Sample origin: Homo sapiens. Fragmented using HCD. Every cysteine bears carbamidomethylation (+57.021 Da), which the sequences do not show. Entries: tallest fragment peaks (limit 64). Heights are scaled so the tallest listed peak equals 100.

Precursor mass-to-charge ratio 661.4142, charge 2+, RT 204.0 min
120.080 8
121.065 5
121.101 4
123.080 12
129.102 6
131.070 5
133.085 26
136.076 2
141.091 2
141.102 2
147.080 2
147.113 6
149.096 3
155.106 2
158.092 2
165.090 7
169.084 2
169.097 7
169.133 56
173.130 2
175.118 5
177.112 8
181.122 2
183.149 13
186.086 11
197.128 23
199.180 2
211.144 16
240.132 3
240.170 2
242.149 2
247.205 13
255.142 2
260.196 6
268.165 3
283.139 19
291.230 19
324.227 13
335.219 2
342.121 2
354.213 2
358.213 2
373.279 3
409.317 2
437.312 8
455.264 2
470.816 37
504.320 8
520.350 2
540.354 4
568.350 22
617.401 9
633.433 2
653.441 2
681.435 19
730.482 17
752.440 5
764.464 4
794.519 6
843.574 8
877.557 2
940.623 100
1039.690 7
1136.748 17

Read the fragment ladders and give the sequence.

The precursor m/z of 661.4142 at charge 2+ translates to a neutral mass of 1320.814 Da.

y series from the C-terminal end, starting value H2O + H+ (19.018):
y1 147.113: +128.095 = K
y2 260.196: +113.083 = L/I
y3 373.279: +113.083 = L/I
y4 504.320: +131.041 = M
y5 617.401: +113.081 = L/I
y6 730.482: +113.081 = L/I
y7 843.574: +113.092 = L/I
y8 940.623: +97.049 = P
y9 1039.690: +99.067 = V
y10 1136.748: +97.058 = P
The whole peptide (MH+) lies 185.07 above the last y ion, matching a gap (could be A + N, or G + Q, in either order)

b ladder, read from the N-terminal end, beginning with a proton (1.007):
b2 186.086: +185.079 = a gap (could be A + N, or G + Q, in either order)
b3 283.139: +97.053 = P

Result: <185.079>PVPLLLMLLK, incomplete where a mass is shown. L stands for leucine or isoleucine, which have the same mass.

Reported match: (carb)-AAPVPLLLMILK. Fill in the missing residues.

185.079 = (carb)-AA (calculated 185.080)
The whole peptide comes to 1320.820 Da, against 1320.814 measured.

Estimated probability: 0.99
Fragment matches:
147.113 y1
260.196 y2
373.279 y3
504.320 y4
617.401 y5
730.482 y6
843.574 y7
940.623 y8
470.816 y8++
1039.690 y9
520.350 y9++
1136.748 y10
186.086 b2
283.139 b3
129.102 y1-H2O
158.092 a2
255.142 a3
141.102 internal-AP-CO
169.097 internal-AP
169.133 internal-PV-CO
183.149 internal-PL-CO
197.128 internal-PV
211.144 internal-PL
268.165 internal-APV
324.227 internal-PLL
358.213 internal-LLM
437.312 internal-PLLL
568.350 internal-PLLLM
633.433 internal-PVPLLL
681.435 internal-PLLLMI